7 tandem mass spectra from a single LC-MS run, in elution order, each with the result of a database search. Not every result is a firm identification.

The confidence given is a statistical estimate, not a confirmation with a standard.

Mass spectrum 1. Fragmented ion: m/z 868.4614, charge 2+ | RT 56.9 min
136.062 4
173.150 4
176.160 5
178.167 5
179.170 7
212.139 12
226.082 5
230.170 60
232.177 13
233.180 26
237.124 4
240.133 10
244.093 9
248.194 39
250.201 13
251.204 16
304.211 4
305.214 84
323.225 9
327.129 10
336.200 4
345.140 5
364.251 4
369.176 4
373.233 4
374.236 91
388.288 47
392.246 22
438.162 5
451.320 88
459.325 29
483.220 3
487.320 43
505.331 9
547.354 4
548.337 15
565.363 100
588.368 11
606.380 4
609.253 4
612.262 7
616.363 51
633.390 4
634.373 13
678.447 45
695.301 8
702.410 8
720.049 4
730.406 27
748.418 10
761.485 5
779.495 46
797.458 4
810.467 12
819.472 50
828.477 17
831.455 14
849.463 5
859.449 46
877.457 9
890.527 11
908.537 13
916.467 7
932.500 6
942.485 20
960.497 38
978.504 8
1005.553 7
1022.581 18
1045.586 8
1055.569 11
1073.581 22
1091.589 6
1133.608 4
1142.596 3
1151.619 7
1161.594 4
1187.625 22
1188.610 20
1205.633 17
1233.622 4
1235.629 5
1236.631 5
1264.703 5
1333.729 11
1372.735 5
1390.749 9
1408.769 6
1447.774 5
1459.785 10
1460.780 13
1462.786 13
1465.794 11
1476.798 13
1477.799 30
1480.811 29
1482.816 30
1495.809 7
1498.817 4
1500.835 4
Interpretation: [TMTpro]-S[Phospho]LENETLNK[TMTpro]
Estimated confidence: secure
Calculated monoisotopic mass: 1734.9050 Da
Cleavages seen: 8 of 8
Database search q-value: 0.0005
Protein match: Eukaryotic translation initiation factor 4B (Eif4b, Q8BGD9)
Marked peaks: {"305.21": "whole tag", "327.13": "int NET-H2O", "345.14": "int NET", "451.32": "y(1)", "487.32": "b(2)-H3PO4", "547.35": "y(2)-H2O", "548.34": "y(2)-NH3", "565.36": "y(2)", "616.36": "b(3)-H3PO4", "678.45": "y(3)", "730.41": "b(4)-H3PO4", "761.49": "y(4)-H2O", "779.50": "y(4)", "819.47": "precursor-H3PO4++", "859.45": "precursor-H2O++", "890.53": "y(5)-H2O", "908.54": "y(5)", "960.50": "b(6)-H3PO4", "1005.55": "y(6)-NH3", "1022.58": "y(6)", "1073.58": "b(7)-H3PO4", "1133.61": "y(7)-H2O", "1151.62": "y(7)", "1187.63": "b(8)-H3PO4", "1264.70": "y(8)"}

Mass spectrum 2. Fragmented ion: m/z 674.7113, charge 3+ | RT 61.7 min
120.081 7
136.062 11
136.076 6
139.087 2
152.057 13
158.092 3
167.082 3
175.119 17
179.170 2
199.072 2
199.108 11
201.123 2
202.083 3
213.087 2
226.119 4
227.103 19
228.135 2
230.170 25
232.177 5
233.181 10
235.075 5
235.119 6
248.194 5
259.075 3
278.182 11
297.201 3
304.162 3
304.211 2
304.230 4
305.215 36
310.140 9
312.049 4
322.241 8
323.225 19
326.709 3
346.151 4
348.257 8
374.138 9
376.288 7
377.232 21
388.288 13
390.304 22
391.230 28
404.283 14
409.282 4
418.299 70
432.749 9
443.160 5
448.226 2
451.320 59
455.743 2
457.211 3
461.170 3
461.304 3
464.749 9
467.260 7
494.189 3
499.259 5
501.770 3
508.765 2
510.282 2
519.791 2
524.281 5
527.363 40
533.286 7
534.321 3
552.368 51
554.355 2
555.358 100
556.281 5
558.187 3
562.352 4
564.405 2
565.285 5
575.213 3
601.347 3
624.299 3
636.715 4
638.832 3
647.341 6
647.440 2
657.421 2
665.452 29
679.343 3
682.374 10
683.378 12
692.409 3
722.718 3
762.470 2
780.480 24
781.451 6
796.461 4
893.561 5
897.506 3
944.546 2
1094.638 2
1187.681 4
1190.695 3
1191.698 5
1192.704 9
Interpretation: [TMTpro]-LHPEM[Oxidation]SNLDLTK[TMTpro]
Estimated confidence: secure
Calculated monoisotopic mass: 2021.1113 Da
Cleavages seen: 10 of 11
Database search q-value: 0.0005
Protein match: Nucleolar transcription factor 1 (Ubtf, P25976)
Marked peaks: {"199.11": "int PE-CO", "202.08": "int SN", "227.10": "int PE", "228.14": "int NL", "235.08": "int M[Oxidation]S", "235.12": "int HP", "278.18": "b(2)++", "305.22": "whole tag", "326.71": "b(3)++", "374.14": "int PEM[Oxidation]", "390.30": "a(1)", "391.23": "b(4)++", "418.30": "b(1)", "451.32": "y(1)", "455.74": "b(5)-H2O++", "461.17": "int PEM[Oxidation]S", "464.75": "b(5)++", "499.26": "b(6)-H2O++", "527.36": "a(2)", "552.37": "y(2)", "555.36": "b(2)", "556.28": "b(7)-H2O++", "565.29": "b(7)++", "575.21": "int PEM[Oxidation]SN", "647.44": "y(3)-H2O", "665.45": "y(3)", "679.34": "b(9)++", "762.47": "y(4)-H2O", "780.48": "y(4)", "781.45": "b(4)", "893.56": "y(5)", "1094.64": "y(7)"}

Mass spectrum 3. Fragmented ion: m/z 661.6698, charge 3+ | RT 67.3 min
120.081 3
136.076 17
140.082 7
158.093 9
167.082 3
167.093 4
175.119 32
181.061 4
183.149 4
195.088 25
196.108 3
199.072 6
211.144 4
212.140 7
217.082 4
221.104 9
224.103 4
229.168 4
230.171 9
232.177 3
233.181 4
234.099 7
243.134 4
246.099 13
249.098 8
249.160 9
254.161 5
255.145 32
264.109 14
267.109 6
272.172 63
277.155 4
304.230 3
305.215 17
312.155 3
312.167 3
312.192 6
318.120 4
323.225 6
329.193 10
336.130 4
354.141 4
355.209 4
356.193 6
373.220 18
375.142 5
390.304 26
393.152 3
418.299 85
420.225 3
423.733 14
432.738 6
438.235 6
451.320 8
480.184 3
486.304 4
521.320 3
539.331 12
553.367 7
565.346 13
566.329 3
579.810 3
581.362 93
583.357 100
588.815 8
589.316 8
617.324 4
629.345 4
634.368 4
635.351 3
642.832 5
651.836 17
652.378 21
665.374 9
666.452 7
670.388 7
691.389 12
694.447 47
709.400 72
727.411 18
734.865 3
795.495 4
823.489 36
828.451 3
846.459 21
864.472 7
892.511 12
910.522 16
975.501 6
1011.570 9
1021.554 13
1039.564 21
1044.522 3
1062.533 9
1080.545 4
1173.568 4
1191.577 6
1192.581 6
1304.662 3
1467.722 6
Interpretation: [TMTpro]-IYLESEHGS[Phospho]PLTPR
Estimated confidence: secure
Calculated monoisotopic mass: 1981.9835 Da
Cleavages seen: 13 of 13
Protein match: BCL11 transcription factor A (Bcl11a, Q9QYE3)
Marked peaks: {"136.08": "imm(Y)", "158.09": "y(1)-NH3", "167.09": "int HG-CO", "175.12": "y(1)", "183.15": "int PL-CO", "195.09": "int HG", "199.07": "int ES-H2O", "211.14": "int PL", "217.08": "int ES", "243.13": "int LE", "249.10": "int EH-H2O", "249.16": "int YL-CO", "254.16": "y(2)-H2O", "255.15": "y(2)-NH3", "267.11": "int EH", "272.17": "y(2)", "277.16": "int YL", "305.22": "whole tag", "312.19": "int PLT", "336.13": "int SEH-H2O", "354.14": "int SEH", "355.21": "y(3)-H2O", "356.19": "y(3)-NH3", "373.22": "y(3)", "390.30": "a(1)", "418.30": "b(1)", "423.73": "y(8)-H3PO4++", "486.30": "y(4)", "553.37": "a(2)", "565.35": "y(5)-H2O", "566.33": "y(5)-NH3", "579.81": "b(7)-H2O++", "581.36": "b(2)", "583.36": "y(5)", "588.82": "b(7)++", "589.32": "b(7)++ iso1", "617.32": "b(8)++", "651.84": "b(9)-H3PO4++", "652.38": "y(6)-H3PO4", "666.45": "a(3)", "694.45": "b(3)", "709.40": "y(7)-H3PO4", "795.50": "a(4)", "823.49": "b(4)", "846.46": "y(8)-H3PO4", "892.51": "b(5)-H2O", "910.52": "b(5)", "975.50": "y(9)-H3PO4", "1011.57": "a(6)", "1021.55": "b(6)-H2O", "1039.56": "b(6)", "1062.53": "y(10)-H3PO4", "1191.58": "y(11)-H3PO4", "1192.58": "y(11)-H3PO4 iso1", "1304.66": "y(12)-H3PO4", "1467.72": "y(13)-H3PO4"}

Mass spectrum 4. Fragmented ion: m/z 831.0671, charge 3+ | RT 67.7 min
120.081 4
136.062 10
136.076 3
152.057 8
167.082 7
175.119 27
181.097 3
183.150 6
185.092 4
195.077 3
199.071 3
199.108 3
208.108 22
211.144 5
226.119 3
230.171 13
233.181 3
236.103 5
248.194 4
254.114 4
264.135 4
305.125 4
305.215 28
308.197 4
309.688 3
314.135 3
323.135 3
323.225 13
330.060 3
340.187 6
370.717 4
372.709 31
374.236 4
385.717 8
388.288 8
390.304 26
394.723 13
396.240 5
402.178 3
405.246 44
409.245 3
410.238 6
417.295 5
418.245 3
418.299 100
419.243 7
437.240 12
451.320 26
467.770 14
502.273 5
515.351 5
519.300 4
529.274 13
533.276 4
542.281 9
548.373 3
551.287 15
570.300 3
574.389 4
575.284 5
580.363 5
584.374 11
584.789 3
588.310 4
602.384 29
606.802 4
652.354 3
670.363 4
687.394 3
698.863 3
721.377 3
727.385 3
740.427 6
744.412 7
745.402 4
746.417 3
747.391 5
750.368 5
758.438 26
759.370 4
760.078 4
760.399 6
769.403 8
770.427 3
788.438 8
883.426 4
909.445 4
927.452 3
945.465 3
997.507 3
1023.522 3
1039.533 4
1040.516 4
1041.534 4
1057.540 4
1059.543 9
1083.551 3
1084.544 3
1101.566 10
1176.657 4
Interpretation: [TMTpro]-LPSSS[Phospho]PPLEPTDTS[Phospho]VTSRR
Estimated confidence: uncertain
Alternatives: [TMTpro]-LPSS[Phospho]SPPLEPTDTS[Phospho]VTSRR [outside chance]; [TMTpro]-LPSSS[Phospho]PPLEPTDT[Phospho]SVTSRR [outside chance]
These differ only in where the modification sits.
Protein match: Proliferation marker protein Ki-67 (Mki67, E9PVX6)
Marked peaks under the best match: {"175.12": "y(1)", "305.22": "whole tag", "308.20": "int PPL", "309.69": "y(5)++", "314.14": "int PTD", "340.19": "int PLE", "390.30": "a(1)", "394.72": "y(7)-H3PO4++", "418.30": "b(1)", "437.24": "int PPLE", "502.27": "y(4)-NH3", "515.35": "b(2)", "519.30": "y(4)", "551.29": "y(10)-H3PO4++", "574.39": "a(3)", "584.37": "b(3)-H2O", "602.38": "b(3)", "687.39": "y(6)-H3PO4", "758.44": "b(5)-H3PO4", "769.40": "y(14)-H3PO4++", "788.44": "y(7)-H3PO4", "1101.57": "y(10)-H3PO4"}

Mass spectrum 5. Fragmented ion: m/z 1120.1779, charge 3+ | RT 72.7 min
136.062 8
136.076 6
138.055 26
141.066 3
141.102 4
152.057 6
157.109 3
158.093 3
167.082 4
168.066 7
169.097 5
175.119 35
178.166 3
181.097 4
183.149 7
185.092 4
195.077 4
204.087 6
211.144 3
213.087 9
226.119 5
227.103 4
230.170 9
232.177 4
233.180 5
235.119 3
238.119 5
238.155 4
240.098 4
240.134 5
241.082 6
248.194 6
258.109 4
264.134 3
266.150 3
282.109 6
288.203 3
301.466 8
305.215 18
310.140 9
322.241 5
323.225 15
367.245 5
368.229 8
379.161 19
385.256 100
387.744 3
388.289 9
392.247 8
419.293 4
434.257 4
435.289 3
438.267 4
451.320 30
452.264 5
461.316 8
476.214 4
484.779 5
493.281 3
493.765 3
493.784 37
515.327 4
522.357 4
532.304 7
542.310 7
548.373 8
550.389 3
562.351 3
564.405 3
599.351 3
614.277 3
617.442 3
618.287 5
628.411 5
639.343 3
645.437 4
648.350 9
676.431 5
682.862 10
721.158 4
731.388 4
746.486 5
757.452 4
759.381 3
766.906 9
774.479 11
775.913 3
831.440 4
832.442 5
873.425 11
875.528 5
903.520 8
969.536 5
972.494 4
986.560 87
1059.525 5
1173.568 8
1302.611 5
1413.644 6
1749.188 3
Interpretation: [TMTpro]-RALEET[Phospho]PPDS[Phospho]PAAEQENSVNC[Carbamidomethyl]VDPLR
Estimated confidence: secure
Calculated monoisotopic mass: 3357.4910 Da
Cleavages seen: 14 of 25
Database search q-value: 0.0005
Protein match: Terf1 (TRF1)-interacting nuclear factor 2 (Tinf2, A0A2I3BRL3)
Marked peaks: {"141.10": "int PA-CO", "157.11": "y(1)-H2O", "158.09": "y(1)-NH3", "169.10": "int PA", "175.12": "y(1)", "183.15": "int PL-CO", "185.09": "int PD-CO", "211.14": "int PL", "213.09": "int PD", "240.10": "int EQ-H2O", "240.13": "int PAA", "258.11": "int EQ", "288.20": "y(2)", "305.22": "whole tag", "310.14": "int PPD", "323.23": "b(3)++", "367.25": "y(3)-H2O", "368.23": "y(3)-NH3", "385.26": "y(3)", "387.74": "b(4)++", "452.26": "b(5)++", "461.32": "b(1)", "493.78": "b(6)-H3PO4++", "515.33": "b(2)-NH3", "542.31": "b(7)-H3PO4++", "599.35": "y(5)", "617.44": "a(3)", "628.41": "b(3)-NH3", "645.44": "b(3)", "648.35": "b(9)-H3PO4++", "746.49": "a(4)", "757.45": "b(4)-NH3", "759.38": "y(6)", "774.48": "b(4)", "873.43": "y(7)", "875.53": "a(5)", "903.52": "b(5)", "972.49": "y(8)", "986.56": "b(6)-H3PO4", "1059.53": "y(9)", "1173.57": "y(10)", "1302.61": "y(11)", "1413.64": "y(12)-NH3"}

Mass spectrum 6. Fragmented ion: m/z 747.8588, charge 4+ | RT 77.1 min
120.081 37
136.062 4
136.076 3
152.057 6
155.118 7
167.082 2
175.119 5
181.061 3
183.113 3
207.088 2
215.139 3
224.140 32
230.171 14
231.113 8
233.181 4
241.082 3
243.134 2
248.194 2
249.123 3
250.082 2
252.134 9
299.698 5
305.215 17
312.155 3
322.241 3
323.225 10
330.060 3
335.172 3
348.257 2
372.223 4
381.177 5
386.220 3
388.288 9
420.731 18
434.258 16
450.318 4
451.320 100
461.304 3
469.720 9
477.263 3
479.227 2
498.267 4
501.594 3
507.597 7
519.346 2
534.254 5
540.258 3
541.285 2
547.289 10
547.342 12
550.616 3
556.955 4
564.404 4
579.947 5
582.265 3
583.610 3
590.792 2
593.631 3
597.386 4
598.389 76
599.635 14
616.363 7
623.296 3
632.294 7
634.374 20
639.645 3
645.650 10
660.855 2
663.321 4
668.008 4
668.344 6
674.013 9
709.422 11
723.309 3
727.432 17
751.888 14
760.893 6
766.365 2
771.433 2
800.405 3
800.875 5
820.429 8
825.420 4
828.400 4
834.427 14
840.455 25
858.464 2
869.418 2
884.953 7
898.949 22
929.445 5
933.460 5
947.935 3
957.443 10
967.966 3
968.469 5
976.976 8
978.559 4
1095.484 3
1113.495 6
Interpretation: [TMTpro]-ELSHS[Phospho]PPRENSFES[Phospho]SLEFK[TMTpro]
Estimated confidence: uncertain
Alternatives: [TMTpro]-ELSHS[Phospho]PPRENSFESS[Phospho]LEFK[TMTpro] [uncertain]
These differ only in where the modification sits.
Protein match: Serine/arginine repetitive matrix protein 2 (Srrm2, Q8BTI8)
Marked peaks under the best match: {"120.08": "imm(F)", "215.14": "int LE-CO", "243.13": "int LE", "299.70": "y(2)++", "305.22": "whole tag", "386.22": "b(4)++", "420.73": "b(5)-H3PO4++", "434.26": "b(1)", "451.32": "y(1)", "469.72": "b(5)++", "519.35": "a(2)", "540.26": "b(11)+++", "547.34": "b(2)", "598.39": "y(2)", "616.36": "b(3)-H2O", "632.29": "b(13)+++", "634.37": "b(3)", "709.42": "y(3)-H2O", "727.43": "y(3)", "760.89": "b(11)-H3PO4++", "766.37": "b(10)++", "771.43": "b(4)", "800.88": "b(11)-H2O++", "834.43": "b(12)-H3PO4++", "840.46": "b(5)-H3PO4", "898.95": "b(13)-H3PO4++", "947.94": "b(13)++", "968.47": "y(13)-H2O++"}

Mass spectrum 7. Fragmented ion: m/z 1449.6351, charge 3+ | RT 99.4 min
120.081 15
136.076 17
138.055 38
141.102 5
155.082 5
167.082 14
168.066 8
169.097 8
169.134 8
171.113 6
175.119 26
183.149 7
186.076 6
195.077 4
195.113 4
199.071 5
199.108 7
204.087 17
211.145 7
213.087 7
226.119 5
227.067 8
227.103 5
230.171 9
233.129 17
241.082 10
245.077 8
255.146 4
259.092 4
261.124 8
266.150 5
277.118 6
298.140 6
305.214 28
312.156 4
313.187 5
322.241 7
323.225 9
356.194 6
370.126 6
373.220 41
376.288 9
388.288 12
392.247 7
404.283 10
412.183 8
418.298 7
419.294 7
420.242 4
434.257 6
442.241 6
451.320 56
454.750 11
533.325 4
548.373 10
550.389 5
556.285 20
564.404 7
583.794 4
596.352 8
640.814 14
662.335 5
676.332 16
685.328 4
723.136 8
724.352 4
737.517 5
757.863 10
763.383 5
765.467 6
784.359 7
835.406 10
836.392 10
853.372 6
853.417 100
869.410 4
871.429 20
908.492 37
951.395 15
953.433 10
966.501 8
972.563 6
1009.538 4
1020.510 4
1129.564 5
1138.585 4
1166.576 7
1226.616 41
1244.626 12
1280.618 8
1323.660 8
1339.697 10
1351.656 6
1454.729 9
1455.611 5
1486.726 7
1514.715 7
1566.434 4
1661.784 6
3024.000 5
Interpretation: [TMTpro]-RANFDEENAYFEDEEEDSSNVDLPYIPAENS[Phospho]PTR
Estimated confidence: secure
Calculated monoisotopic mass: 4345.8773 Da
Cleavages seen: 11 of 33
Protein match: ATP-dependent RNA helicase DDX42 (Ddx42, Q810A7)
Marked peaks: {"120.08": "imm(F)", "136.08": "imm(Y)", "141.10": "int PA-CO", "169.10": "int PA", "171.11": "int PT-CO", "175.12": "y(1)", "183.15": "int LP-CO", "199.11": "int PT", "211.15": "int LP", "227.07": "int DE-H2O", "233.13": "int PY-CO", "241.08": "int EE-H2O", "245.08": "int DE", "259.09": "int EE", "261.12": "int PY", "277.12": "int FE", "298.14": "int PAE", "305.21": "whole tag", "356.19": "y(3)-NH3", "373.22": "y(3)", "412.18": "int PAEN", "442.24": "y(4)-H3PO4", "454.75": "b(5)++", "556.29": "y(5)-H3PO4", "583.79": "b(7)++", "640.81": "b(8)++", "676.33": "b(9)++", "685.33": "y(6)-H3PO4", "757.86": "b(10)++", "853.42": "y(8)-H3PO4", "908.49": "b(5)", "951.40": "y(8)", "953.43": "b(13)++", "966.50": "y(9)-H3PO4", "1020.51": "b(6)-NH3", "1129.56": "y(10)-H3PO4", "1138.59": "a(7)", "1166.58": "b(7)", "1226.62": "y(11)-H3PO4", "1280.62": "b(8)", "1323.66": "a(9)", "1339.70": "y(12)-H3PO4", "1351.66": "b(9)", "1454.73": "y(13)-H3PO4", "1455.61": "b(22)++", "1486.73": "a(10)", "1514.72": "b(10)", "1661.78": "b(11)"}

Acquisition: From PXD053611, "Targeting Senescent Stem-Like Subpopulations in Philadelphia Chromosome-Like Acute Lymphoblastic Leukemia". In terms of species, the sample is from Mus musculus. Conditions of this sample: run type: fraction series; material: leukemia cells from xenograft; health: CRLF2-rearranged Ph-like B-cell acute lymphoblastic leukemia; treatment: ruxolitinib in vivo; extract: TiO2 phosphopeptide enrichment; mixed channels: ruxolitinib 0, 3, 7, 28, 56 days in two xenograft models; fraction: 8. Digestion protease: trypsin. Spectra were recorded on Q Exactive HF using HCD fragmentation.